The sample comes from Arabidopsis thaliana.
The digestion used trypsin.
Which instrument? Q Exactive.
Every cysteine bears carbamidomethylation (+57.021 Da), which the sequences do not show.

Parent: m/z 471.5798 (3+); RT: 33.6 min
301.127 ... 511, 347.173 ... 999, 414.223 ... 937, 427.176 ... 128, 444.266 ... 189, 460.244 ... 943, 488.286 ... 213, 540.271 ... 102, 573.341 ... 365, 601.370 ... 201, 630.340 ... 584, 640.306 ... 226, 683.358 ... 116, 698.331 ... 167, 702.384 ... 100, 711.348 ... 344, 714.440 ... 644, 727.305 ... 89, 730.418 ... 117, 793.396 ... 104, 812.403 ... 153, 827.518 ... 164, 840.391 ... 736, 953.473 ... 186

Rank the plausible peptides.
YHLPEAELLN[Deamidated]GR (confidence 90%)

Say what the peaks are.
347.173 -> y3, 460.244 -> y4, 573.341 -> y5, 702.384 -> y6, 301.127 -> b2, 640.306 -> b5, 711.348 -> b6, 840.391 -> b7, 953.473 -> b8, 540.271 -> internal-PEAEL

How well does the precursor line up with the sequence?
Calculation gives m/z 471.5771, hence an error of +5.6 ppm.

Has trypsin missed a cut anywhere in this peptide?
None present.

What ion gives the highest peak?
Ion: y3. m/z: 347.173. Corresponds to the last 3 residues (NGR), charge 1+.

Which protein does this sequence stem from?
Light-harvesting complex-like protein 3 isotype 1, chloroplastic (LIL3.1, Q9SYX1), residues 168 to 179 (other genes whose proteins hold it: 4).